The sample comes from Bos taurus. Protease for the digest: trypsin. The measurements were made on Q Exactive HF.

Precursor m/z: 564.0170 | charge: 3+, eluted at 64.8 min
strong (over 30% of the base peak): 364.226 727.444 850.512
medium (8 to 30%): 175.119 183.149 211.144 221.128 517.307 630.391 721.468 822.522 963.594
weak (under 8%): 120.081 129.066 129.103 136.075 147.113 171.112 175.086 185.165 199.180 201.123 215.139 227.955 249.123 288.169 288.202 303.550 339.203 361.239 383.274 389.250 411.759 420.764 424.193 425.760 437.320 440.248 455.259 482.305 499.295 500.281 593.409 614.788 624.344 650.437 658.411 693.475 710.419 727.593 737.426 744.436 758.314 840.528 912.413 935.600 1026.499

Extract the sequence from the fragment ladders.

Charge 3+ and m/z 564.0170 put the neutral mass of the precursor at 1689.029 Da.

Start at 19.018 (water plus a proton) and follow the y series from the C-terminus:
y1 175.119: +156.101 = R
y2 288.202: +113.083 = L/I
y3 389.250: +101.048 = T
y4 517.307: +128.057 = Q
y5 630.391: +113.084 = L/I
y6 727.444: +97.053 = P
y7 840.528: +113.084 = L/I
End of the y ladder to MH+: 849.51 = a stretch that the mass alone does not identify

b series from the N-terminal end, starting value H+ (1.007):
b? 383.274: +382.267 = a stretch that the mass alone does not identify
b? 593.409: +210.135 = possibly L/I + P (order not shown)
b? 650.437: +57.028 = G
b? 721.468: +71.031 = A
b? 850.512: +129.044 = E
b? 963.594: +113.082 = L/I

From these steps alone: (382.267 Da)(210.135 Da)GAELPLQTLR. Leu and Ile weigh the same, so both are written L.

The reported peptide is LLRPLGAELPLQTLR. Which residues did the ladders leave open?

382.267: LLR, 382.269 by calculation
210.135: PL, 210.137 by calculation
The whole peptide comes to 1689.030 Da, against 1689.029 measured.

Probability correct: 99%
Explained peaks: {"int. GA": 129.07, "int. LG": 171.11, "y1": 175.12, "int. PL-CO": 183.15, "a2": 199.18, "int. PL": 211.14, "int. TL": 215.14, "y2": 288.20, "int. PLQ": 339.20, "b7^2": 361.24, "y6^2": 364.23, "b3": 383.27, "y3": 389.25, "y7-H2O^2": 411.76, "y7^2": 420.76, "b8^2": 425.76, "int. PLQT": 440.25, "b9^2": 482.31, "y4-H2O": 499.30, "y4-NH3": 500.28, "y4": 517.31, "b5": 593.41, "y5": 630.39, "b6": 650.44, "a7": 693.48, "y6-NH3": 710.42, "b7": 721.47, "y6": 727.44, "y7-H2O": 822.52, "y7": 840.53, "b8": 850.51, "a9": 935.60, "b9": 963.59}